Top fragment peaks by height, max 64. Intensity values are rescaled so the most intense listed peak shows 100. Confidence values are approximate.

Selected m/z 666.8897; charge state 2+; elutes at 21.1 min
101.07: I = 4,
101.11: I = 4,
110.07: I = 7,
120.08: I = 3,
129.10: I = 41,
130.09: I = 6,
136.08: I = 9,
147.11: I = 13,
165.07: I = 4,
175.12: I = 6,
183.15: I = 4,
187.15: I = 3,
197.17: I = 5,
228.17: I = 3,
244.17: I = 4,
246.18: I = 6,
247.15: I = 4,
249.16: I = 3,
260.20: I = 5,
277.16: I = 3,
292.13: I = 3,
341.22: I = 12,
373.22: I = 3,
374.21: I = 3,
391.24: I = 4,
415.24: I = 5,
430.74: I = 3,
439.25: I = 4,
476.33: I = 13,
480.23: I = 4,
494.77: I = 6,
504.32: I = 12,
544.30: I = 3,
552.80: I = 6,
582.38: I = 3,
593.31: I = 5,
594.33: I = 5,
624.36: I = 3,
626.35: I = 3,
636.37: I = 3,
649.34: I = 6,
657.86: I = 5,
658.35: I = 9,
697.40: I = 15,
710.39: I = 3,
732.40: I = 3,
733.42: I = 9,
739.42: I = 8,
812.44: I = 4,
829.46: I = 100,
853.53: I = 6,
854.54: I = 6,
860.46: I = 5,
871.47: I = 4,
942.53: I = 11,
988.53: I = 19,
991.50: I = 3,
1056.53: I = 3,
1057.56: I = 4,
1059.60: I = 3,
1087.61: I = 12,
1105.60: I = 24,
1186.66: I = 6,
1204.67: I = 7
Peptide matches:
#1 KVYIPLASTANR (95%)
Formula: C60H101N17O17 | Precursor error: +6.5 ppm | Explained intensity: 47% | Precursor neutral mass: 1331.765 Da | Order taken from the database: L6-N11
Fragment ions:
101.07: I = 4 none,
101.11: I = 4 a_1,
110.07: I = 7 none,
120.08: I = 3 none,
129.10: I = 41 none,
130.09: I = 6 none,
136.08: I = 9 imm. Y,
147.11: I = 13 none,
165.07: I = 4 none,
175.12: I = 6 y_1,
183.15: I = 4 none,
187.15: I = 3 none,
197.17: I = 5 none,
228.17: I = 3 b_2,
244.17: I = 4 none,
246.18: I = 6 none,
247.15: I = 4 none,
249.16: I = 3 internal YI-28,
260.20: I = 5 none,
277.16: I = 3 internal YI,
292.13: I = 3 none,
341.22: I = 12 none,
373.22: I = 3 b_3-18,
374.21: I = 3 b_3-17,
391.24: I = 4 b_3,
415.24: I = 5 y_8(2+),
430.74: I = 3 none,
439.25: I = 4 none,
476.33: I = 13 a_4,
480.23: I = 4 none,
494.77: I = 6 none,
504.32: I = 12 b_4,
544.30: I = 3 y_10-18(2+),
552.80: I = 6 none,
582.38: I = 3 none,
593.31: I = 5 none,
594.33: I = 5 y_11-17(2+),
624.36: I = 3 none,
626.35: I = 3 none,
636.37: I = 3 none,
649.34: I = 6 none,
657.86: I = 5 none,
658.35: I = 9 none,
697.40: I = 15 none,
710.39: I = 3 none,
732.40: I = 3 y_7,
733.42: I = 9 none,
739.42: I = 8 none,
812.44: I = 4 y_8-17,
829.46: I = 100 y_8,
853.53: I = 6 none,
854.54: I = 6 none,
860.46: I = 5 none,
871.47: I = 4 none,
942.53: I = 11 y_9,
988.53: I = 19 none,
991.50: I = 3 none,
1056.53: I = 3 none,
1057.56: I = 4 none,
1059.60: I = 3 none,
1087.61: I = 12 y_10-18,
1105.60: I = 24 y_10,
1186.66: I = 6 y_11-18,
1204.67: I = 7 y_11
Apparently also in the isolation window: LNHDIPGPFPPK (2+, m/z 666.36): y_1 147.11, y_2 244.17, y_3 341.22, b_4 480.23, b_5 593.31, y_7 739.42, b_9 991.50

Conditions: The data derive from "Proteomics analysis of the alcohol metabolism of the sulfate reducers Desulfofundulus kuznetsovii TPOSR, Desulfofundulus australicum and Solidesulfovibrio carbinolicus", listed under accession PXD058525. Experimental condition: material: cells; genotype: wild type; treatment: electron donor: methanol; dose: 20 mM; medium: sulfate basal medium with cobalt and vitamin B12; time: mid-exponential phase. The protease here was trypsin. Mass spectrometer: Orbitrap Exploris 480. Fragmentation method: HCD.